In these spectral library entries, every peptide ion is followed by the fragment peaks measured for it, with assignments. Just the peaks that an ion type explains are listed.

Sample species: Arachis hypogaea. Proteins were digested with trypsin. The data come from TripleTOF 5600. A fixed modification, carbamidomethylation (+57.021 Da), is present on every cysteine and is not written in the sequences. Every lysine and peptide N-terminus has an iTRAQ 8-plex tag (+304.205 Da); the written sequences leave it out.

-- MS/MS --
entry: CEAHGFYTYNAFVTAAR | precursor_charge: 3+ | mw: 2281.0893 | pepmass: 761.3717
# m/z;norm. int.;Ion
110.071;999;H immonium
136.073;498;Y immonium
158.092;179;y1-NH3
175.119;471;y1
349.152;161;int YNA
430.210;594;b5++
437.252;196;a1
465.249;174;b1
503.739;282;b6++
594.290;424;b2
637.325;226;a3
664.379;160;y6
665.321;679;b3
735.415;319;y7
774.392;394;a4
802.383;658;b4
849.459;235;y8
1113.549;169;y10
1252.586;329;b8-H2O
1276.611;159;y11
Conf.: very high

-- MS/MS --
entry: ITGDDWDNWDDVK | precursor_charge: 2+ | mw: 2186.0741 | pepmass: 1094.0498
# m/z;norm. int.;Ion
159.094;13;W immonium
305.216;10;tag ion
390.303;23;a1
418.294;157;b1
451.316;101;y1
501.328;10;b2-H2O
519.349;28;b2
550.397;17;y2
665.406;37;y3
780.433;19;y4
806.413;43;b5
966.535;10;y5
992.496;19;b6
1063.547;15;y6-NH3
1080.572;15;y6
1085.528;12;prec-NH3++
1086.030;19;prec-NH3++ 13C
1107.538;27;b7
1496.724;20;y9
2187.099;999;prec
Conf.: very high

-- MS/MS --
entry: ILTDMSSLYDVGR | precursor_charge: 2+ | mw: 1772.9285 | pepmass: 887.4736
# m/z;norm. int.;Ion
136.074;510;Y immonium
175.122;556;y1
331.212;778;y3
418.288;512;b1
531.375;999;b2
878.467;368;prec-H2O++
896.447;368;y8
1027.503;416;y9
1142.514;396;y10
1356.670;720;y12
Conf.: very high